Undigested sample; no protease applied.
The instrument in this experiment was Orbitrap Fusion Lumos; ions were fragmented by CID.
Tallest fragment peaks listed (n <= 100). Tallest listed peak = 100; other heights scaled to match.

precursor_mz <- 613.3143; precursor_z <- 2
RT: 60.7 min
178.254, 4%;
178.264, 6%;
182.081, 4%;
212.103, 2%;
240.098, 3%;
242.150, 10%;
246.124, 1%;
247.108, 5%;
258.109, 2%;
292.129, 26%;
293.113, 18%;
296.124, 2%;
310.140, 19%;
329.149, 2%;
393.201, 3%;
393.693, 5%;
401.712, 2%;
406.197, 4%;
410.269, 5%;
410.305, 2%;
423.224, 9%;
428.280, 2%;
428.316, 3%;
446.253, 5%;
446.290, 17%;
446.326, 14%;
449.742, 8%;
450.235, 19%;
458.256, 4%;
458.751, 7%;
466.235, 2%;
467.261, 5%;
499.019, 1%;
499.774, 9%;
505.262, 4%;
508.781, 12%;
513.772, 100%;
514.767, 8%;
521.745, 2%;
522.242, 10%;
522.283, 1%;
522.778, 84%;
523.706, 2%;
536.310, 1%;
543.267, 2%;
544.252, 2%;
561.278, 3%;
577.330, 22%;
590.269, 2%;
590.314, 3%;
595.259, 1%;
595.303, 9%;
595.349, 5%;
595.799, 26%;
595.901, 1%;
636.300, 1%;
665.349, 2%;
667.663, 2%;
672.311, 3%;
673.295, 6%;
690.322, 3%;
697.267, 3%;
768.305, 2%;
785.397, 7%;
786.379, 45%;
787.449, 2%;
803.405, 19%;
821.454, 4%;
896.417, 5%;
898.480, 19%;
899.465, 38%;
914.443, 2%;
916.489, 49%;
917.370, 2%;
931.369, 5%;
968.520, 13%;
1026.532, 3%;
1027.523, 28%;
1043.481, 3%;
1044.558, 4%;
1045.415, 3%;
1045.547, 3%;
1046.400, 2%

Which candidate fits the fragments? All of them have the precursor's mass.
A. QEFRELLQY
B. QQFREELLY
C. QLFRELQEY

QEFRELLQY, listed as A. The b and y ion matches total 15 for A, 4 for B and 6 for C.

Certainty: 0.99
Fragment annotation:
m/z 182.08: y1
m/z 240.10: b2-H2O
m/z 242.15: int. LQ
m/z 258.11: b2
m/z 292.13: y2-H2O
m/z 293.11: y2-NH3
m/z 310.14: y2
m/z 393.20: b6-H2O^2+
m/z 393.69: b6-NH3^2+
m/z 406.20: y3-NH3
m/z 423.22: y3
m/z 449.74: b7-H2O^2+
m/z 450.24: b7-NH3^2+
m/z 458.75: b7^2+
m/z 513.77: b8-H2O^2+
m/z 522.78: b8^2+
m/z 536.31: y4
m/z 543.27: b4-H2O
m/z 544.25: b4-NH3
m/z 561.28: b4
m/z 665.35: y5
m/z 672.31: b5-H2O
m/z 673.30: b5-NH3
m/z 690.32: b5
m/z 785.40: b6-H2O
m/z 786.38: b6-NH3
m/z 803.41: b6
m/z 821.45: y6
m/z 898.48: b7-H2O
m/z 899.47: b7-NH3
m/z 916.49: b7
m/z 968.52: y7
m/z 1026.53: b8-H2O
m/z 1027.52: b8-NH3
m/z 1044.56: b8